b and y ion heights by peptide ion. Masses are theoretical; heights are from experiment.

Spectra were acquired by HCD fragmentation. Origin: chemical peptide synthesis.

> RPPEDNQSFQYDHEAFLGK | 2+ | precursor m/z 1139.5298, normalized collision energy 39
147.1128 60 y1
204.1343 250 y2
254.1611 180 b2
317.2183 130 y3
464.2867 120 y4
480.2565 140 b4
535.3239 180 y5
595.2834 759 b5
709.3264 110 b6
739.3207 80 b12++
801.4254 60 y7
807.8502 470 b13++
837.3849 160 b7
872.3715 609 b14++
907.8901 310 b15++
924.4170 210 b8
1071.4854 290 b9
1199.5439 300 b10
1362.6073 170 b11
1477.6343 999 b12

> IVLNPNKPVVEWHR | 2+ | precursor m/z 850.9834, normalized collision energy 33
175.1190 180 y1
213.1598 529 b2
312.1779 50 y2
326.2438 120 b3
440.2867 60 b4
461.7483 10 y7++
498.2572 160 y3
525.7958 50 y8++
582.8173 20 y9++
627.2997 80 y4
631.3436 300 y10++
688.3651 130 y11++
726.3682 80 y5
744.9072 100 y12++
794.4413 50 y13++
825.4366 30 y6
922.4894 999 y7
1050.5844 100 y8
1164.6272 70 y9
1261.6801 569 y10
1375.7229 110 y11
1488.8070 50 y12

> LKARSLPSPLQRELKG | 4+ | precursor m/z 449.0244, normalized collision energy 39
157.1130 50 b4+++
186.1237 70 b5+++
204.1343 629 y2
242.1863 200 b2
256.1693 250 b7+++
278.6819 180 b5++
317.2183 170 y3
335.2239 160 b6++
365.7140 30 y6++
375.5523 30 y10+++
383.7503 140 b7++
422.2560 80 y7++
427.2664 230 b8++
446.2609 40 y4
469.3245 80 b4
470.7823 659 y8++
475.7927 50 b9++
514.2984 210 y9++
517.9704 110 y14+++
556.3566 999 b5
560.6687 80 y15+++
562.8248 100 y10++
596.3641 130 b11++
602.3621 230 y5
619.3668 50 y11++
669.4406 330 b6
730.4206 799 y6
738.9359 160 b13++
776.4519 40 y14++
843.5047 619 y7
853.5254 40 b8
940.5574 799 y8
950.5782 40 b9
1027.5895 240 y9
1124.6422 40 y10

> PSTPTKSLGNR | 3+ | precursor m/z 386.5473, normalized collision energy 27
175.1190 50 y1
185.0921 120 b2
273.6534 20 y5++
286.1397 100 b3
289.1619 20 y2
337.7008 80 y6++
346.1833 480 y3
350.1872 30 b7++
383.1925 10 b4
388.2247 60 y7++
406.7292 20 b8++
436.7511 999 y8++
459.2674 340 y4
484.2402 70 b5
487.2749 330 y9++
492.2614 10 b10++
530.7909 430 y10++
546.2994 899 y5
612.3351 30 b6
674.3944 160 y6
775.4421 110 y7
872.4948 140 y8

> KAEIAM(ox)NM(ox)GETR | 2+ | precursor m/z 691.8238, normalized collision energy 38
175.1190 718 y1
200.1394 564 b2
276.1666 589 y2
329.1819 999 b3
442.2660 461 b4
462.2307 487 y4
513.3031 154 b5
609.2661 154 y5
660.3385 461 b6
870.3444 179 y7
941.3815 538 y8

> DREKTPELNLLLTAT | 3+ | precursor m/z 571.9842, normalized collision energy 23
120.0655 986 y1
191.1026 539 y2
292.1503 197 y3
405.2344 39 y4
428.7116 26 b7++
485.2536 39 b8++
529.2729 26 b4
542.2751 53 b9++
598.8171 434 b10++
630.3206 39 b5
655.3591 999 b11++
711.9012 907 b12++
762.4250 959 b13++
797.9436 552 b14++
969.5000 26 b8